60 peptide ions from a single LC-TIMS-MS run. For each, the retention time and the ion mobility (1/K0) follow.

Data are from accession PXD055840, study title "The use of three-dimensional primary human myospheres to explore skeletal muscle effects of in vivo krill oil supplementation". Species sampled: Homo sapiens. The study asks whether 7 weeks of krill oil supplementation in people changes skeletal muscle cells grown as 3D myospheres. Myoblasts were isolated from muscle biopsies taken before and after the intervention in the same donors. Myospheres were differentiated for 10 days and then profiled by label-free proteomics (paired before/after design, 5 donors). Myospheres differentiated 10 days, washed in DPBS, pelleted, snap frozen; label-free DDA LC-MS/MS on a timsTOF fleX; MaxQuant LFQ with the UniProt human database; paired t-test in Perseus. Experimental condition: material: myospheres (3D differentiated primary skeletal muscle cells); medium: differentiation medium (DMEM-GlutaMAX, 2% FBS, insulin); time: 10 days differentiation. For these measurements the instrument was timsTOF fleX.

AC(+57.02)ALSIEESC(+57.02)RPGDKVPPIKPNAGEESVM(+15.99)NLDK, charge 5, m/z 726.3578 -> 1/K0 0.945, RT 22.9 min
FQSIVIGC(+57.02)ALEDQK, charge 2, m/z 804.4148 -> 1/K0 1.034, RT 30.5 min
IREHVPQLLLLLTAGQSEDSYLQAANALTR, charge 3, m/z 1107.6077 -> 1/K0 1.124, RT 41.5 min
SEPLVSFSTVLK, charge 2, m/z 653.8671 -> 1/K0 0.932, RT 34.1 min
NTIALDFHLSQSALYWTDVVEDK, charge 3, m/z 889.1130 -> 1/K0 0.971, RT 41.2 min
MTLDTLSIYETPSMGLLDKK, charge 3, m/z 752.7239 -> 1/K0 0.970, RT 35.8 min
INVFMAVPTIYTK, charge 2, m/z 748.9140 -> 1/K0 0.994, RT 37.4 min
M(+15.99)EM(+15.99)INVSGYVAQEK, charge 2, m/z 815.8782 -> 1/K0 1.011, RT 22.4 min
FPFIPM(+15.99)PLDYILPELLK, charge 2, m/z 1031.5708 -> 1/K0 1.213, RT 42.1 min
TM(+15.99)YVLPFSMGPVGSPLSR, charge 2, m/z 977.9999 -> 1/K0 1.090, RT 38.8 min
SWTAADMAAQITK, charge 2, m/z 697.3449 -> 1/K0 0.958, RT 30.4 min
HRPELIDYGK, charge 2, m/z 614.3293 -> 1/K0 0.895, RT 12.4 min
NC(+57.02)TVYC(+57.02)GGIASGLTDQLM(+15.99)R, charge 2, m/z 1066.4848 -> 1/K0 1.149, RT 30.5 min
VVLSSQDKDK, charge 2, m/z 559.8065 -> 1/K0 0.889, RT 6.2 min
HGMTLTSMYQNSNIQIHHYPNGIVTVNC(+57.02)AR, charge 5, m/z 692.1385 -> 1/K0 0.926, RT 27.6 min
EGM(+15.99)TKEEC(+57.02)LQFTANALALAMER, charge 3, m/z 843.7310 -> 1/K0 0.945, RT 36.7 min
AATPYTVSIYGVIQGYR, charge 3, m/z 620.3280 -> 1/K0 0.902, RT 36.2 min
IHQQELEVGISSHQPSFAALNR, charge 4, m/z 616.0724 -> 1/K0 0.863, RT 25.1 min
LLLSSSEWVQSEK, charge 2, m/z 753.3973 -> 1/K0 1.006, RT 29.4 min
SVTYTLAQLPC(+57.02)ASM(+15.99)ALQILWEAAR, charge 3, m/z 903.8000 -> 1/K0 1.120, RT 42.1 min
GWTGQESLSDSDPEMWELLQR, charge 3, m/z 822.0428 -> 1/K0 1.000, RT 38.3 min
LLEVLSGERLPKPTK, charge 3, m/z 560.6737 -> 1/K0 0.869, RT 23.9 min
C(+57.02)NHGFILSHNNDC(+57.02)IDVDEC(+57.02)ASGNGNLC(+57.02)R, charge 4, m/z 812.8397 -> 1/K0 0.865, RT 23.1 min
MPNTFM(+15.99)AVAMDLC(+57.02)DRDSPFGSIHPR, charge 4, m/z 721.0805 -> 1/K0 0.940, RT 37.0 min
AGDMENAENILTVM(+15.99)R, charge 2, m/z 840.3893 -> 1/K0 1.021, RT 27.4 min
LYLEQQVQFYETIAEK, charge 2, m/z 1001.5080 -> 1/K0 1.161, RT 37.7 min
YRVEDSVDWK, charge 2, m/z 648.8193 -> 1/K0 0.918, RT 18.9 min
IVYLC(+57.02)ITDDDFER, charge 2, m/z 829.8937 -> 1/K0 1.044, RT 33.6 min
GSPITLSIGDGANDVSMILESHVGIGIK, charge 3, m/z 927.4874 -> 1/K0 1.111, RT 41.8 min
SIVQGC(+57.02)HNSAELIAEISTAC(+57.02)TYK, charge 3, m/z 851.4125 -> 1/K0 1.071, RT 31.8 min
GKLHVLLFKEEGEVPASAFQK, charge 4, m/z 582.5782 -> 1/K0 0.858, RT 25.7 min
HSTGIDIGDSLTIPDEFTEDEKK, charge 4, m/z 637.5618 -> 1/K0 0.881, RT 31.6 min
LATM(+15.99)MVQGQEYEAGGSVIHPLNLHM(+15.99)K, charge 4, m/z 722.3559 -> 1/K0 0.910, RT 25.3 min
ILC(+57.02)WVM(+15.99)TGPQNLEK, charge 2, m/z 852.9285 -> 1/K0 1.036, RT 30.4 min
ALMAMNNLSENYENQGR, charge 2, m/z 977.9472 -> 1/K0 1.106, RT 26.1 min
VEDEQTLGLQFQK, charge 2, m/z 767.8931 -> 1/K0 0.987, RT 25.3 min
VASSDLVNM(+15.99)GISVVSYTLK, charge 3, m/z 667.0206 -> 1/K0 0.910, RT 38.0 min
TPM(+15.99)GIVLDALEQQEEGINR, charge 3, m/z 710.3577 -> 1/K0 0.895, RT 35.5 min
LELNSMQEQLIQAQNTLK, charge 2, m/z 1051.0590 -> 1/K0 1.194, RT 34.8 min
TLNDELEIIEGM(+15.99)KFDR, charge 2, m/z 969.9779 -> 1/K0 1.163, RT 32.8 min
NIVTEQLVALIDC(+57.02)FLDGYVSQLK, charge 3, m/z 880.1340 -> 1/K0 1.086, RT 42.2 min
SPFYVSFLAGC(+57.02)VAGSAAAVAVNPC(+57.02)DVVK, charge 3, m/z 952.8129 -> 1/K0 1.225, RT 42.0 min
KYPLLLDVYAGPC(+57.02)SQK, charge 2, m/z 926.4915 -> 1/K0 1.116, RT 31.2 min
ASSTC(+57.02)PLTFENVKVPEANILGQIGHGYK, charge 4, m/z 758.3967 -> 1/K0 1.000, RT 34.1 min
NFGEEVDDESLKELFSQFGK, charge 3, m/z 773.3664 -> 1/K0 0.958, RT 40.3 min
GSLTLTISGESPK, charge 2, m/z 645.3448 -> 1/K0 0.951, RT 32.1 min
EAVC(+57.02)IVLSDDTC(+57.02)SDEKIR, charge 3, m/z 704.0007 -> 1/K0 0.903, RT 24.2 min
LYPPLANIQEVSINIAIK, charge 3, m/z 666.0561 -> 1/K0 0.902, RT 41.2 min
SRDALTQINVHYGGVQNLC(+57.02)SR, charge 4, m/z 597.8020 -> 1/K0 0.860, RT 23.4 min
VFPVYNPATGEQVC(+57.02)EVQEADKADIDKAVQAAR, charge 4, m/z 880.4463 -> 1/K0 1.062, RT 31.6 min
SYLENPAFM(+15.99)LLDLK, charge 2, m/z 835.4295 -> 1/K0 1.063, RT 40.9 min
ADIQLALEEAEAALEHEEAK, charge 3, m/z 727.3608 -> 1/K0 0.972, RT 40.9 min
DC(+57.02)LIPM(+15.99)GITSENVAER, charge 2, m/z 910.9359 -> 1/K0 1.067, RT 28.8 min
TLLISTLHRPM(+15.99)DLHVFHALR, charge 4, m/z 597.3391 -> 1/K0 0.872, RT 27.4 min
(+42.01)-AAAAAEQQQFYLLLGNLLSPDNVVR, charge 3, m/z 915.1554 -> 1/K0 1.111, RT 42.2 min
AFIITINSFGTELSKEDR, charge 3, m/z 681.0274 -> 1/K0 0.894, RT 35.3 min
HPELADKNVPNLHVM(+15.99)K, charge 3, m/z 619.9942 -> 1/K0 0.860, RT 14.5 min
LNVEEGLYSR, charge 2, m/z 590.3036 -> 1/K0 0.877, RT 22.2 min
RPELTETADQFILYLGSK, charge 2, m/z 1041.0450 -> 1/K0 1.191, RT 37.7 min
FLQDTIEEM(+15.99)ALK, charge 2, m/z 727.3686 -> 1/K0 0.963, RT 27.9 min